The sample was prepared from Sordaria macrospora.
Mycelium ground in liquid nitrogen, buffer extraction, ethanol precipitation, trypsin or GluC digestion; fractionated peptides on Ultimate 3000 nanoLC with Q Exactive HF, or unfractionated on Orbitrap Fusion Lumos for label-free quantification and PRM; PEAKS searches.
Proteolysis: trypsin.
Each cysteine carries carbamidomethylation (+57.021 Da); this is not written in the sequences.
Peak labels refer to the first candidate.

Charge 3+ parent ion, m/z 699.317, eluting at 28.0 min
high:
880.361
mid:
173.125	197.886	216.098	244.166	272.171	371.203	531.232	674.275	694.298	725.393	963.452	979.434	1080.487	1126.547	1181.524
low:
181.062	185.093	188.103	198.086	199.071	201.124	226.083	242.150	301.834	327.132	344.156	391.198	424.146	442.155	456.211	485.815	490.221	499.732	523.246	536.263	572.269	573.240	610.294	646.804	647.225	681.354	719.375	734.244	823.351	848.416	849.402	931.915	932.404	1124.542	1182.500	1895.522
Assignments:
880.361: y7
979.434: y8
1181.524: y10
1080.487: y9
216.098: b2
694.298: y5
674.275: b6
531.232: y4
371.203: y3
823.351: y6
344.156: b3
932.404: y16-NH3++
201.124: int. TV
490.221: y8++
931.915: b16++
198.086: b2-H2O
327.132: b3-NH3
199.071: b2-NH3
188.103: a2
242.150: int. LQ
Candidate peptides:
  TNQNTDLQTTVGEYCHSK	99%
Modified residues: only the fixed ones; Calculated mass: 2094.9276 Da; Intensity explained: 58%; Cleavages seen: 12 of 17; Cleavage: one end was not made by the enzyme